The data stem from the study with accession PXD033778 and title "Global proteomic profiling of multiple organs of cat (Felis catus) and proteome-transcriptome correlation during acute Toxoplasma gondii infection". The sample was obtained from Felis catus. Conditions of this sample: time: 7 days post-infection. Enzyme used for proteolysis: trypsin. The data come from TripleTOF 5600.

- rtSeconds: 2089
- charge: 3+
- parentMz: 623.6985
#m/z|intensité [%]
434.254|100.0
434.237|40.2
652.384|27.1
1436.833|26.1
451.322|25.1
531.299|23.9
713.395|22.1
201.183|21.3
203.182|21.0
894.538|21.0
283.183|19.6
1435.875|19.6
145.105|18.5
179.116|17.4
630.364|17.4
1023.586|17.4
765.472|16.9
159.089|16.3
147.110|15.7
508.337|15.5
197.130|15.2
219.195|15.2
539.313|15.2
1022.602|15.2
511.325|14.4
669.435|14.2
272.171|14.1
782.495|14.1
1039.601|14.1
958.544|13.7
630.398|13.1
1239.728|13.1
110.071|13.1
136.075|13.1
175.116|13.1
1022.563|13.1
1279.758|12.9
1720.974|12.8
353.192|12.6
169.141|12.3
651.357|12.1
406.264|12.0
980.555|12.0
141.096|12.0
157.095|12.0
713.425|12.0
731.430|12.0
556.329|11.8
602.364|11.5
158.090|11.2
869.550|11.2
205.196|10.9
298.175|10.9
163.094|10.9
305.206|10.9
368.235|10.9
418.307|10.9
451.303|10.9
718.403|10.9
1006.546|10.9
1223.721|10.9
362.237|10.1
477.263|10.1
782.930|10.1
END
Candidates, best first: {"[iTRAQ8plex]-EPVTVQEILQRPR": 0.99}
Modified residues: an iTRAQ 8-plex tag on the N-terminus
Molecular formula: C75[13C]7H141N24[15N]O24
Monoisotopic mass: 1868.0786 Da
Precursor mass error: -2.7 ppm
Explained intensity: 35%
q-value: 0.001
Protein match: Myosin binding protein C3 (MYBPC3, A0ABI7YZK1)
Protein positions: 959-971
Taxon: Felis catus
Neutral mass: 1868.074 Da
Order taken from the database: Q10-R11
What each peak is:
| m/z | ion |
|---|---|
| 158.090 | y1-NH3 |
| 175.116 | y1 |
| 272.171 | y2 |
| 298.175 | internal-PVT |
| 406.264 | a1 |
| 434.254 | b1 |
| 531.299 | b2 |
| 539.313 | y4-NH3 |
| 556.329 | y4 |
| 630.364 | b3 |
| 652.384 | y5-NH3 |
| 713.425 | b4-H2O |
| 731.430 | b4 |
| 765.472 | y6-NH3 |
| 782.495 | y6 |
| 958.544 | b6 |
| 1022.563 | y8-NH3 |
| 1039.601 | y8 |
| 1239.728 | y10 |